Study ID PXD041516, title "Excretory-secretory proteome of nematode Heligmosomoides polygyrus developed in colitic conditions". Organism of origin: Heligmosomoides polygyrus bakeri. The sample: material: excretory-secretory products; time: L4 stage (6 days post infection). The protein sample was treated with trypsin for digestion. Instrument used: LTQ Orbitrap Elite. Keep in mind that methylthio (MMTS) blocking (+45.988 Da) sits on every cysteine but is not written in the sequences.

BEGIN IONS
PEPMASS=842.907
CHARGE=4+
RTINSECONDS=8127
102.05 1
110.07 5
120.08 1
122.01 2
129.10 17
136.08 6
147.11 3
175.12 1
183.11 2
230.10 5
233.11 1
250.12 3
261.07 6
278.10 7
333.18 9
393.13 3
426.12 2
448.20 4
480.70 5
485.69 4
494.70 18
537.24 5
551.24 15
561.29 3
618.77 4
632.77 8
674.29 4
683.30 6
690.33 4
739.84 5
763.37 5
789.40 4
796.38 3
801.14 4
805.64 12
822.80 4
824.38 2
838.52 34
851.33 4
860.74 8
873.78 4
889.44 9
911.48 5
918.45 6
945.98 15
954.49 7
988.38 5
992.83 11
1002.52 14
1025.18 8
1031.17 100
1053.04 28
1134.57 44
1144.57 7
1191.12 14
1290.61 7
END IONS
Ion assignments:
y1 +K: 147.11
y3 +GE: 333.18
y4 +D: 448.20
y5 +I: 561.29
y6 +Q(+0.98): 690.33
y7 +V: 789.40
y8 +E: 918.45
y15^2: 889.44
y16^2 +I: 945.98
y17^2 +L: 1002.52
y18^2 +T: 1053.04
y19^2 +Y: 1134.57
y20^2 +L: 1191.12
y22^3 +TH: 873.78
y23^3 +L: 911.48
y24^3 +E: 954.49
y25^3 +D: 992.83
y26^3 +D: 1031.17
b2 +CK: 278.10
b3 +D: 393.13
b7: 851.33
b8 +H: 988.38
b8^2: 494.70
b9^2 +L: 551.24
b10^2 +Y: 632.77
b11^2 +T: 683.30
b12^2 +L: 739.84
b13^2 +I: 796.38
b19^3: 763.37
b21^2 +YE: 1290.61
b21^3: 860.74
y1-18: 129.10
y14-17^2: 824.38
b2-17: 261.07
b8-18^2: 485.69
b11-18^2: 674.29
a1: 122.01
imm(E): 102.05
imm(H): 110.07
imm(Y): 136.08
Call: CKDDELTHLYTLILRPDNTYEVQ(+0.98)IDGEK
ID confidence: very high, 99%
Other possibilities: nothing close
Modifications: deamidation on Q23 | Formula: C146H230N36O51S2 | Explained intensity: 81% | Bond coverage: 20 of 27 | Precursor neutral mass: 3367.599 Da | Order taken from the database: C1-K2, L14-T19, G26-E27